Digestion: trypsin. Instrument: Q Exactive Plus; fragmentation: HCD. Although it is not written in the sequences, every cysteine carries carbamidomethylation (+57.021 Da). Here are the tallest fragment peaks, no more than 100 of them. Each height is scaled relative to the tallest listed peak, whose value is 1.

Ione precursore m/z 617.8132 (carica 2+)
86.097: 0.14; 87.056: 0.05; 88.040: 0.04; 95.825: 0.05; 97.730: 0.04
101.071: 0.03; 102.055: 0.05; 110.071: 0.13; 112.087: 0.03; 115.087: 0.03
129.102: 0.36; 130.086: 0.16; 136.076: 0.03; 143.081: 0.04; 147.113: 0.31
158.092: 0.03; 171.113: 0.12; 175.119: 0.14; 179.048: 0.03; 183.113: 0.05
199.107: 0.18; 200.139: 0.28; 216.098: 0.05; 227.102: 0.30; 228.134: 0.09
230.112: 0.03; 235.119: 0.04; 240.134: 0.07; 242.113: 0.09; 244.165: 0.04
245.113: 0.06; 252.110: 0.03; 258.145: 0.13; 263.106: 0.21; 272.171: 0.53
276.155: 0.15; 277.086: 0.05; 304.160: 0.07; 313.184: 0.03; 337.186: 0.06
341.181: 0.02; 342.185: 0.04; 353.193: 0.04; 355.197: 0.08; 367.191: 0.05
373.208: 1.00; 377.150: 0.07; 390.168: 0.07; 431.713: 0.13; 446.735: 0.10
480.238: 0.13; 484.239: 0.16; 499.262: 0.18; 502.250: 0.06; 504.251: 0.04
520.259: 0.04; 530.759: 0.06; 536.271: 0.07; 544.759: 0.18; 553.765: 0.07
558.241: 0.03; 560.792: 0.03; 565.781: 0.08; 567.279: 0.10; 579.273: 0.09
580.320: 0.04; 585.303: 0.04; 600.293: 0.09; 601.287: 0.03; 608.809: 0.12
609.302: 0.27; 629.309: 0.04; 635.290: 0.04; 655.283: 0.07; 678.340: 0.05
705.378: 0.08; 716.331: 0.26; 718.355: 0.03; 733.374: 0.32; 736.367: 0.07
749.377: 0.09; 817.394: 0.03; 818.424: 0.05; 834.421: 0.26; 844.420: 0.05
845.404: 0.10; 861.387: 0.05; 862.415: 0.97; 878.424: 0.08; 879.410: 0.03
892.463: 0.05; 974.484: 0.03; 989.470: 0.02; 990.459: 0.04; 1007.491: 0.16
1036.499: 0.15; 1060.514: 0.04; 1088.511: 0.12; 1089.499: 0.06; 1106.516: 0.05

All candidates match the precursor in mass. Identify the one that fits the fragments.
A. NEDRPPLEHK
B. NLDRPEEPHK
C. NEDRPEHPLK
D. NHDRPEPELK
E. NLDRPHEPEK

E. Matched b and y ions stand at 4 for A, 11 for B, 4 for C, 5 for D and 19 for E.

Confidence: 0.99
Identified fragments:
mz,ion
147.113,y1
276.155,y2
373.208,y3
502.250,y4
736.367,y6
892.463,y7
446.735,y7 2+
1007.491,y8
504.251,y8 2+
560.792,y9 2+
228.134,b2
499.262,b4
733.374,b6
367.191,b6 2+
862.415,b7
431.713,b7 2+
480.238,b8 2+
1088.511,b9
544.759,b9 2+
129.102,y1-H2O
130.086,y1-NH3
258.145,y2-H2O
355.197,y3-H2O
484.239,y4-H2O
718.355,y6-H2O
989.470,y8-H2O
990.459,y8-NH3
87.056,a1
200.139,a2
705.378,a6
834.421,a7
1060.514,a9
608.809,parent-H2O 2+
609.302,parent-NH3 2+
199.107,EP-CO internal
227.102,EP internal
235.119,PH internal
520.259,RPHE internal
86.097,L/I immonium
88.040,D immonium
102.055,E immonium
110.071,H immonium
112.087,R-NH3 immonium